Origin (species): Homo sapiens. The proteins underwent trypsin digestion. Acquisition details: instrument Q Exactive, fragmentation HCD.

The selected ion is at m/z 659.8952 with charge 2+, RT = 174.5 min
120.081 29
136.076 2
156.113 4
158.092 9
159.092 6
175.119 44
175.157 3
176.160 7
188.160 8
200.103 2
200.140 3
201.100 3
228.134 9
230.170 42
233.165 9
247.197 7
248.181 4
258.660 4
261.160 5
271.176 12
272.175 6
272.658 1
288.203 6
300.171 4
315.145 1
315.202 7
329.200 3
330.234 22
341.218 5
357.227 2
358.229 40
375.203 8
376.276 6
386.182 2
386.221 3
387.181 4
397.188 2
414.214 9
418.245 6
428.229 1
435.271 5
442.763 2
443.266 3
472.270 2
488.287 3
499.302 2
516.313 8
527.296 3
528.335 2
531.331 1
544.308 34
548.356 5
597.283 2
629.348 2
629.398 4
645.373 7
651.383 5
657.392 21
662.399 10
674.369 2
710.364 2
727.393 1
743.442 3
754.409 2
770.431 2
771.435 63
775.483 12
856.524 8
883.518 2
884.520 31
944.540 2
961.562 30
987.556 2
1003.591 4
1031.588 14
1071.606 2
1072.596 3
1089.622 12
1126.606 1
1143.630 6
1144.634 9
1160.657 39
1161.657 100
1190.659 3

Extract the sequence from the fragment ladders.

At charge 2+, a precursor m/z of 659.8952 gives a neutral mass of 1317.776 Da.

y ions, from the C-terminus, starting at water plus a proton (19.018):
y1 175.119: +156.101 = R
y2 288.203: +113.084 = L/I
y3 435.271: +147.068 = F
y4 548.356: +113.085 = L/I
y5 662.399: +114.043 = N
y6 775.483: +113.084 = L/I
y7 961.562: +186.079 = W
End of the y ladder to MH+: 357.22 = Q with the terminal +229.16

From the N-terminus, the b series, with one proton (1.007) as its origin:
b1 358.229: +357.222 = Q with the terminal +229.16
b2 544.308: +186.079 = W
b3 657.392: +113.084 = L/I
b4 771.435: +114.043 = N
b5 884.520: +113.085 = L/I
b6 1031.588: +147.068 = F
Last b ion to MH+ minus water: 269.18 = a gap (could be L/I + R, in either order)

The peptide that matches is (tmt)-QWINLFLR, with a calculated mass of 1317.776 Da. Caveat: nothing in these steps tells L from I.

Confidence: 99%
Annotation: [(120.081, "imm F"), (158.092, "y_1-NH3"), (159.092, "imm W"), (175.119, "y_1"), (200.140, "int(IN-CO)"), (228.134, "int(IN)"), (230.170, "cleaved tag"), (233.165, "int(LF-CO)"), (261.160, "int(LF)"), (271.176, "y_2-NH3"), (272.175, "int(WI-CO)"), (288.203, "y_2"), (300.171, "int(WI)"), (330.234, "a_1"), (341.218, "int(INL)"), (358.229, "b_1"), (375.203, "int(NLF)"), (414.214, "int(WIN)"), (418.245, "y_3-NH3"), (435.271, "y_3"), (488.287, "int(INLF)"), (516.313, "a_2"), (527.296, "int(WINL)"), (531.331, "y_4-NH3"), (544.308, "b_2"), (548.356, "y_4"), (629.398, "a_3"), (645.373, "y_5-NH3"), (651.383, "parent-NH3 2+"), (657.392, "b_3"), (662.399, "y_5"), (743.442, "a_4"), (754.409, "b_4-NH3"), (771.435, "b_4"), (775.483, "y_6"), (856.524, "a_5"), (884.520, "b_5"), (944.540, "y_7-NH3"), (961.562, "y_7"), (1003.591, "a_6"), (1031.588, "b_6")]